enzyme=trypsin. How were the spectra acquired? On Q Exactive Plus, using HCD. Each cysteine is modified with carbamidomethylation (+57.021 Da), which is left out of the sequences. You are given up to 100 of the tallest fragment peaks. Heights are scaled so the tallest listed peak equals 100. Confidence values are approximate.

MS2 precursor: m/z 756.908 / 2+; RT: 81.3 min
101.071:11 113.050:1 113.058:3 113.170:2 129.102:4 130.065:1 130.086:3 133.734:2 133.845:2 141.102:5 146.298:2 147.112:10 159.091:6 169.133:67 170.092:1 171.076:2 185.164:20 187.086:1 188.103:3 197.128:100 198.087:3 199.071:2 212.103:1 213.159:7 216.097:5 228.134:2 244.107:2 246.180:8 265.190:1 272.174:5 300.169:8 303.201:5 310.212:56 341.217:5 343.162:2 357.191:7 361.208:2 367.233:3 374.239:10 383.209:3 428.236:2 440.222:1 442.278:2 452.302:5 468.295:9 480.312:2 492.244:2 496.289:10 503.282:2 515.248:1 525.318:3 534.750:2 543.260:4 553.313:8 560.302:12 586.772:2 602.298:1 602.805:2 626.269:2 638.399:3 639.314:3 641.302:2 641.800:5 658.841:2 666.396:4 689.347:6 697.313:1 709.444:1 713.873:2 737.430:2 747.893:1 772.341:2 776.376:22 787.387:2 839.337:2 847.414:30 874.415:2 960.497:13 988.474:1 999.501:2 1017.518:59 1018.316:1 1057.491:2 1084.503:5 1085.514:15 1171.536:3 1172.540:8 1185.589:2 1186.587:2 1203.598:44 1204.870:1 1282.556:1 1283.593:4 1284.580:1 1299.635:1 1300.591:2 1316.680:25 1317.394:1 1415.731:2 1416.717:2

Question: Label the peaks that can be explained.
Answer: 147.112 (y1+) | 246.180 (y2+) | 303.201 (y3+) | 374.239 (y4+) | 503.282 (y5+) | 560.302 (y6+) | 689.347 (y7+) | 776.376 (y8+) | 847.414 (y9+) | 960.497 (y10+) | 1017.518 (y11+) | 1203.598 (y12+) | 602.298 (y12++) | 1316.680 (y13+) | 658.841 (y13++) | 197.128 (b2+) | 310.212 (b3+) | 496.289 (b4+) | 553.313 (b5+) | 666.396 (b6+) | 737.430 (b7+) | 129.102 (y1-H2O+) | 130.086 (y1-NH3+) | 999.501 (y11-H2O+) | 1185.589 (y12-H2O+) | 169.133 (a2+) | 468.295 (a4+) | 525.318 (a5+) | 638.399 (a6+) | 747.893 (precursor-H2O++) | 185.164 (internal-VL-CO) | 213.159 (internal-VL) | 228.134 (internal-AGV) | 244.107 (internal-WG) | 272.174 (internal-LW-CO) | 300.169 (internal-LW) | 357.191 (internal-LWG) | 159.091 (immonium W) | 1186.587 (y12-H2O+ iso1)

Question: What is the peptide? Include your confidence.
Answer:
- PVLWGLASEGEAGVK [0.99]